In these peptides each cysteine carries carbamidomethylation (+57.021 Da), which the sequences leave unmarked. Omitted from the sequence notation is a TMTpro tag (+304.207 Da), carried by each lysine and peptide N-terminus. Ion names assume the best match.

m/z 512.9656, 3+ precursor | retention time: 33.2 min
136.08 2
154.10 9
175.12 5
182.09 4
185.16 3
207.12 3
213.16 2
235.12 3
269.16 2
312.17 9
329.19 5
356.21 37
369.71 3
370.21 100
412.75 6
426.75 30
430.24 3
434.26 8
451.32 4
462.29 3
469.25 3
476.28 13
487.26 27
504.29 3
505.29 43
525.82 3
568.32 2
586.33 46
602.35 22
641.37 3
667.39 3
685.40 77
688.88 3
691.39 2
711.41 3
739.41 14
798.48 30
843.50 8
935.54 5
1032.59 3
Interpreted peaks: 175.12: y1 +R | 329.19: y3 +PG | 430.24: y4 +T | 487.26: y5 +G | 586.33: y6 +V | 685.40: y7 +V | 798.48: y8 +I | 935.54: y9 +H | 1032.59: y10 +P | 434.26: b1 +E | 505.29: b2 +A | 602.35: b3 +P | 739.41: b4 +H | 370.21: b4^2 | 426.75: b5^2 +I | 476.28: b6^2 +V | 525.82: b7^2 +V | 312.17: y3-NH3 | 469.25: y5-H2O | 568.32: y6-H2O | 667.39: y7-H2O | 711.41: a4 | 185.16: internal-IV-CO | 207.12: internal-PH-CO | 213.16: internal-IV | 235.12: internal-PH
Sequence: EAPHIVVGTPGR [99%]
Formula: C62[13C]7H114N18[15N]2O19 | Calculated mass: 1535.8745 Da | Bond coverage: 10 of 11 | Residues the ladder does not order: P10-G11

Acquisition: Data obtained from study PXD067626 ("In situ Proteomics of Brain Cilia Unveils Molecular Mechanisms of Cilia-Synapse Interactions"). This sample is of Mus musculus origin. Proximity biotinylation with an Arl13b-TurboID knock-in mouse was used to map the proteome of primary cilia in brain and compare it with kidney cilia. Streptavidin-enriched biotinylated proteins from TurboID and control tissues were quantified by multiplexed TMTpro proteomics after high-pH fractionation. Recorded for this sample: extract: streptavidin-enriched biotinylated proteins; fraction: fraction 5. The protein sample was treated with trypsin for digestion. The experiment used HCD for fragmentation.